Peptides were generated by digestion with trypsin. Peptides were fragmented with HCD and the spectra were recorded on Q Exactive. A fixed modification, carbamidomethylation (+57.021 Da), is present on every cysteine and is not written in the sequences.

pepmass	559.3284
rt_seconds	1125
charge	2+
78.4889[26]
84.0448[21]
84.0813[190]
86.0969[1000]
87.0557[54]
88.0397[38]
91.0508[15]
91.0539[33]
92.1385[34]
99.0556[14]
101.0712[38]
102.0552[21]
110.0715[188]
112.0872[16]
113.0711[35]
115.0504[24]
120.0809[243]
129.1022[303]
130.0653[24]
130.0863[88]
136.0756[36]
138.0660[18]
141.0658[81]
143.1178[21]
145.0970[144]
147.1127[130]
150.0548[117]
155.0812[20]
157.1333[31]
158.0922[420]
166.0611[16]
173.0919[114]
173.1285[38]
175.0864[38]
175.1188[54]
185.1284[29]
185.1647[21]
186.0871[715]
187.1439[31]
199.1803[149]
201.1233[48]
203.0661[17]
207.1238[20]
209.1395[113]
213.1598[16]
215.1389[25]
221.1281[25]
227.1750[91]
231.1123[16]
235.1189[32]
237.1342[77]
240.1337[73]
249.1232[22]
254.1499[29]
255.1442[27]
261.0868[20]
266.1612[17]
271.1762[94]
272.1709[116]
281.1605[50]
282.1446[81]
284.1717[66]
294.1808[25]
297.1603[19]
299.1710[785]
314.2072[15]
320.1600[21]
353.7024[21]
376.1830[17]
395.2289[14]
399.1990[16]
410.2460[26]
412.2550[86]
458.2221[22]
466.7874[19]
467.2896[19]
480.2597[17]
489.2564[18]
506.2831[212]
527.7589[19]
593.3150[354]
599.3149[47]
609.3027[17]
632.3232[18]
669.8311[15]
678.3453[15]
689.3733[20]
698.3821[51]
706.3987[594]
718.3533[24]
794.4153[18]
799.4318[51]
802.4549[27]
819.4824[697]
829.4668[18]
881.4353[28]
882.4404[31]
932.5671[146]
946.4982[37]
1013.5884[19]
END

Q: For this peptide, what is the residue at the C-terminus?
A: R, that is, arginine.

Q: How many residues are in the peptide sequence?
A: It contains 10 residues.

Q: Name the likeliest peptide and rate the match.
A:
  NAIIISPHPR 99%

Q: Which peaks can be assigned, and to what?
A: 86.0969 imm. L/I; 87.0557 a1; 110.0715 imm. H; 112.0872 imm. R-NH3; 157.1333 internal AI-CO; 158.0922 a2; 173.1285 internal IS-CO; 175.1188 y1; 185.1284 internal AI; 186.0871 b2; 199.1803 internal II-CO; 201.1233 internal IS; 207.1238 internal PH-CO; 227.1750 internal II; 235.1189 internal PH; 255.1442 y2-NH3; 271.1762 a3; 272.1709 y2; 281.1605 b3-H2O; 282.1446 b3-NH3; 297.1603 y5 2+; 299.1710 b3; 314.2072 internal IIS; 353.7024 y6 2+; 395.2289 b4-NH3; 410.2460 y7 2+; 412.2550 b4; 466.7874 y8 2+; 467.2896 y8 2+ iso1; 489.2564 y4-NH3; 506.2831 y4; 593.3150 y5; 689.3733 y6-NH3; 706.3987 y6; 802.4549 y7-NH3; 819.4824 y7; 932.5671 y8

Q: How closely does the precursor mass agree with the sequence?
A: The m/z should be 559.3275 in theory, so the error is +1.7 ppm.

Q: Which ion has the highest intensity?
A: You are looking at imm. L/I at m/z 86.0969, which corresponds to the immonium ion of leucine or isoleucine.

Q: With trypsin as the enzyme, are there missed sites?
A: Count: 0.

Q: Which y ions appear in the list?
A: y1, y2, y4, y5, y6, y7 and y8.